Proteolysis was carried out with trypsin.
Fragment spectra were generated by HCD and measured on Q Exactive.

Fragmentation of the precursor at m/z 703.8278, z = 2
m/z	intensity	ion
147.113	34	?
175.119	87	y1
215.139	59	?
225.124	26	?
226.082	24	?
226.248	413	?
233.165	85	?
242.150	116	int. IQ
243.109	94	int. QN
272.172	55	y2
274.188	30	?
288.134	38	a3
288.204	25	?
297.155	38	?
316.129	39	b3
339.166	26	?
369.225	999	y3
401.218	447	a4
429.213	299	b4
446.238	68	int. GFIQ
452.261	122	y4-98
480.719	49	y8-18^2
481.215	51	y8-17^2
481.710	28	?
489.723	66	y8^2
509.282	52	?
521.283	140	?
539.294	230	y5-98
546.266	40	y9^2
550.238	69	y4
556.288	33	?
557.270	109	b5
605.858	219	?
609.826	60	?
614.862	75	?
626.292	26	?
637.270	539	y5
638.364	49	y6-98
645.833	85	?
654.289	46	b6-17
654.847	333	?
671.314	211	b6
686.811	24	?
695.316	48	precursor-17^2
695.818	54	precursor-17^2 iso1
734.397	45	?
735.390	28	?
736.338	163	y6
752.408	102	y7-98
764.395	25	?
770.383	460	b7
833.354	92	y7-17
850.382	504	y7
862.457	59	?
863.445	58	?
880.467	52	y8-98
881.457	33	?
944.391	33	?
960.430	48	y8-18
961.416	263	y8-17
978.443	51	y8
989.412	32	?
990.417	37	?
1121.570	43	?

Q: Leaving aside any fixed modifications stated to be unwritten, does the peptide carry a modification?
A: Yes. To report: cyclisation to pyroglutamate on the N-terminus and phosphorylation on T9.

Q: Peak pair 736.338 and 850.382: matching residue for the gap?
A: The match is asparagine (N): gap 114.044, residue mass 114.043.

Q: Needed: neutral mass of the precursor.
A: A neutral mass of 1405.641 Da follows from (m/z − 1.00728) × 2.

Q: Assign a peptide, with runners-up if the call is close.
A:
1) [Gln->pyro-Glu]-QGFIQNVST[Phospho]PPR 0.99

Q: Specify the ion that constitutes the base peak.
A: The ion y3 gives the peak at m/z 369.225; it corresponds to the last 3 residues (PPR), charge 1+.

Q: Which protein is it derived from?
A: Transcription factor GTE2 (GTE2, Q9LXA7), residues 472 to 483.

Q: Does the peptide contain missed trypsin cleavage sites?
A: It has none.